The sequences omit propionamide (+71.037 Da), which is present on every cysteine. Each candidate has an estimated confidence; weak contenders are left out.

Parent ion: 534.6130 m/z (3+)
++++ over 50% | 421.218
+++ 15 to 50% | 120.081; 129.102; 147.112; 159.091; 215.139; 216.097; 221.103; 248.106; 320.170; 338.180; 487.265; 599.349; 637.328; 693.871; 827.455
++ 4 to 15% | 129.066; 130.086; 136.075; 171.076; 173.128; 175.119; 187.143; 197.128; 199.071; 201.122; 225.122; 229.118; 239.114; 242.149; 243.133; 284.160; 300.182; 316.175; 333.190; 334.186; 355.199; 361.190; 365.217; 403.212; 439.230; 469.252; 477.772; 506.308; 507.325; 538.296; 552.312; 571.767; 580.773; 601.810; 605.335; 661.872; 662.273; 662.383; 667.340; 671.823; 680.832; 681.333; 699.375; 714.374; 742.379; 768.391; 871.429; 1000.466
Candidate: TNLAM[Oxidation]MRPALPGWK
Assignment confidence: 0.50
Competing matches: TNLAMM[Oxidation]RPALPGWK (confidence 0.40)
The peaks do not settle the modification site.
Protein match: Phosphoenolpyruvate carboxykinase [GTP], mitochondrial (PCK2, F1MDS3); Residues: 309-322; Observed mass: 1600.817 Da
Explained peaks (best match):
mz,ion
129.10,y1-18
130.09,y1-17
147.11,y1
159.09,Imm-W
199.07,b2-17
216.10,b2
333.19,y2
469.25,y4-18
487.27,y4
601.81,y10^2+
637.33,y11^2+
661.87,y12-64^2+
693.87,y12^2+
742.38,y13-17^2+

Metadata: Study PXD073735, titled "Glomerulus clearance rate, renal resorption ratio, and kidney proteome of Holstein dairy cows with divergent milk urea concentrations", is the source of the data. Sample from Bos taurus. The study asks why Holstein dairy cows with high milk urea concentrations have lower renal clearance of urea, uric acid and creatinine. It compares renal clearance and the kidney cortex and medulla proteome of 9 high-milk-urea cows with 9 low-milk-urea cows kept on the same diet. Sample details: strain: German Holstein; material: kidney cortex and medulla; medium: total mixed ration, 15% crude protein. enzyme=trypsin. Acquisition was done on Q Exactive HF.